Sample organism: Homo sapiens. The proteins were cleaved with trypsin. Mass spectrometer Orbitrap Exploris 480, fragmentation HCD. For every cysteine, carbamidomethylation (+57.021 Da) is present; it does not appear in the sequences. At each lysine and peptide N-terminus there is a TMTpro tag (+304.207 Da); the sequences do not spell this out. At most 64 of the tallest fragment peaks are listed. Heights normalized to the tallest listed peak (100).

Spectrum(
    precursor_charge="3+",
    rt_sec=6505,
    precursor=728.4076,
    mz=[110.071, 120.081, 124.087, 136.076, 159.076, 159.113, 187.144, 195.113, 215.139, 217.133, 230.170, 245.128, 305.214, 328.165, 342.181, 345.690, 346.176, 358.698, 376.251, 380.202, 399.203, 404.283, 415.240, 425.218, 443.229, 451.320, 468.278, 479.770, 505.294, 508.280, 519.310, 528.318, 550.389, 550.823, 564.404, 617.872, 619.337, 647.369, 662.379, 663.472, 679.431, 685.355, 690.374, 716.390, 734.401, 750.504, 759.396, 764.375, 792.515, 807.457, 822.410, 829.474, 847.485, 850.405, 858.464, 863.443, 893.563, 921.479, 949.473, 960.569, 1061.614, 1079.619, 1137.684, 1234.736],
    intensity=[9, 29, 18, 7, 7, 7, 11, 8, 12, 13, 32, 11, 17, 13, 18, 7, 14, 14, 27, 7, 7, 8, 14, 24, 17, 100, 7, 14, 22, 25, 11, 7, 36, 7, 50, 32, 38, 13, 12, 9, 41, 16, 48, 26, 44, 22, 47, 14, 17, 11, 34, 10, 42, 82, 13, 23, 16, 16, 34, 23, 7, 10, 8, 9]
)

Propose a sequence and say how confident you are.
#1 AENACVPPFTIEVK, probability 99%

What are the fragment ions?
451.320: y1
550.389: y2
679.431: y3
792.515: y4
893.563: y5
1137.684: y7
1234.736: y8
617.872: y8++
376.251: b1
505.294: b2
619.337: b3
690.374: b4
850.405: b5
949.473: b6
662.379: a4
822.410: a5
921.479: a6
187.144: int(TI-CO)
195.113: int(PP)
215.139: int(TI)
217.133: int(PF-CO)
245.128: int(PF)
328.165: int(PFT-H2O)
342.181: int(PPF)
346.176: int(PFT)
443.229: int(PPFT)
685.355: int(PPFTIE)
120.081: immonium F
305.214: cleaved tag
Apparently also in the isolation window: VDQSILTGESVSVIK/3 at m/z 728.43, with b2 519.310, y2 564.404, b3 647.369, y3 663.472, b4 734.401, y4 750.504, b5 847.485, b6 960.569, b7 1061.614